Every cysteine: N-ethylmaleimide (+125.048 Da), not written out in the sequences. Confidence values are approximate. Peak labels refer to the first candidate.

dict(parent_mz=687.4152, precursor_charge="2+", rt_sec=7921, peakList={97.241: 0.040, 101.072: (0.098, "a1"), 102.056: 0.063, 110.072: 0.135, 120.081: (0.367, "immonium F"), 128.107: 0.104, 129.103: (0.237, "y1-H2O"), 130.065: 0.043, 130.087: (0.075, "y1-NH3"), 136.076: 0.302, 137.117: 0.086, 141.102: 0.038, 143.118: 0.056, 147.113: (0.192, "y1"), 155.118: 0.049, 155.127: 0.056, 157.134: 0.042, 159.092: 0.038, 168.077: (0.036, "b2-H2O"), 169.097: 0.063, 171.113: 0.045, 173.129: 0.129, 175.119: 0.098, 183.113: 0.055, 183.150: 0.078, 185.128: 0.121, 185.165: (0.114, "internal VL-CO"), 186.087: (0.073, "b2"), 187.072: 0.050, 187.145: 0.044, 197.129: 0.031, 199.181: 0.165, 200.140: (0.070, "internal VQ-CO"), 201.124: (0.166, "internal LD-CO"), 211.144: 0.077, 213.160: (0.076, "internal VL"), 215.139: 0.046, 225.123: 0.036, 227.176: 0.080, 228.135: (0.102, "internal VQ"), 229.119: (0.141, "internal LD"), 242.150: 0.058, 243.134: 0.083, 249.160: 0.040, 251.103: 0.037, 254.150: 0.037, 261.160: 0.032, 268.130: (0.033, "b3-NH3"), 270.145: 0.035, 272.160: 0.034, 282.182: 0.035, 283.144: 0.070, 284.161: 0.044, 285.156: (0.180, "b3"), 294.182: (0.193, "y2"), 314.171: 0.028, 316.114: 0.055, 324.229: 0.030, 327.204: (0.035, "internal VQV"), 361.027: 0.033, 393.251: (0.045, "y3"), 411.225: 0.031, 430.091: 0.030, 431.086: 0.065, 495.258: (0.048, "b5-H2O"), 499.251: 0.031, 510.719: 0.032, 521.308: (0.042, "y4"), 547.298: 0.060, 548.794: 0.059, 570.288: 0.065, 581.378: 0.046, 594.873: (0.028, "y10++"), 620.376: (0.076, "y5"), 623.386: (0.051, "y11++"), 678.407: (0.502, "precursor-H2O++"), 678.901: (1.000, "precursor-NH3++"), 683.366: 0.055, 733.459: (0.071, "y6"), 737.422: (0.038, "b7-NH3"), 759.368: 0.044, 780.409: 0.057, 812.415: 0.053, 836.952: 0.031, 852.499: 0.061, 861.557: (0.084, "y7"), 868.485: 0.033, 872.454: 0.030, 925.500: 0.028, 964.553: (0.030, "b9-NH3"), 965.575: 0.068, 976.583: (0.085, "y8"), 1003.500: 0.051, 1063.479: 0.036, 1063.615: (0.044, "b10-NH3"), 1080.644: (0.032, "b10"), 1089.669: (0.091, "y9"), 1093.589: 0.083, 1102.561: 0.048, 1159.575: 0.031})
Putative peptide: QGVLDKIVQVFK
Confidence in the match: 99%
Other contenders: none close
Monoisotopic mass: 1372.8078 Da
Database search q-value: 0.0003
From protein: histidine--tRNA ligase (HisRS, Q8IQX8)
Measured neutral mass: 1372.816 Da
Residues the ladder does not order: none

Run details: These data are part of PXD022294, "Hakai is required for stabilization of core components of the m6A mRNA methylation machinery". The sample was taken from Drosophila melanogaster. Sample details: strain: S2R+; material: cells; silac mix: Hakai knockdown (heavy) vs lacZ control knockdown (light), forward. The protease here was trypsin. MS2 spectra: HCD, acquired on Q Exactive Plus.